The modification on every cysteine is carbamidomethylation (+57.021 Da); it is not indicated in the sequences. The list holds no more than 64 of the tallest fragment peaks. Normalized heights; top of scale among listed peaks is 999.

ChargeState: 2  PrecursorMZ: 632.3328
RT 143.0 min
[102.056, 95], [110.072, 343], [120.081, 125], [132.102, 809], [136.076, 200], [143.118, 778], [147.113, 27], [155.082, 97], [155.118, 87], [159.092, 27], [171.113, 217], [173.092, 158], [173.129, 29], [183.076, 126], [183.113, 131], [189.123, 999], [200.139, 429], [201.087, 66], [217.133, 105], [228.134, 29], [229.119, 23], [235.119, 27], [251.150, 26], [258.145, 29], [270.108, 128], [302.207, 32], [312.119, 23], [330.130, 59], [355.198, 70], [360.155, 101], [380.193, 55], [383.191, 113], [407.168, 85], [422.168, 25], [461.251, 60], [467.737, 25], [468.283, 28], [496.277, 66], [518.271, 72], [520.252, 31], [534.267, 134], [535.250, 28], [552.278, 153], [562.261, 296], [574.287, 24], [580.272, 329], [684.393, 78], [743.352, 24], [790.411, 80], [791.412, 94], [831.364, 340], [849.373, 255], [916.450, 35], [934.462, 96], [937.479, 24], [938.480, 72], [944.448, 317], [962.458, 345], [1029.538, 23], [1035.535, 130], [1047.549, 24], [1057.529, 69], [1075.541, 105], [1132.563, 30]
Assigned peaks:
102.056 → a1
110.072 → imm. H
132.102 → y1
155.082 → PG internal
171.113 → y2-H2O
173.092 → a2
183.076 → b2-H2O
189.123 → y2
201.087 → b2
229.119 → DL internal
235.119 → HP internal
251.150 → LH internal
270.108 → PGD internal
302.207 → y3
312.119 → b3-H2O
330.130 → b3
380.193 → ELH internal
383.191 → PGDL internal
407.168 → HPGD internal
496.277 → PGDLL internal
552.278 → a5
562.261 → b5-H2O
580.272 → b5
684.393 → y7
831.364 → b8-H2O
849.373 → b8
934.462 → a9
944.448 → b9-H2O
962.458 → b9
1047.549 → a10
1057.529 → b10-H2O
1075.541 → b10
1132.563 → b11
Call: EAELHPGDLLGL
Estimated confidence: 99%
PTMs: none; Elemental formula: C56H90N14O19; Bonds covered: 7 of 11; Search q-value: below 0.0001; Cleavage: one end was not made by the enzyme; Order taken from the database: E1-A2, L4-H5, P6-D8

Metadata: Sample origin: Homo sapiens. The peptides result from digestion with trypsin. MS/MS on Q Exactive HF, fragmentation by HCD.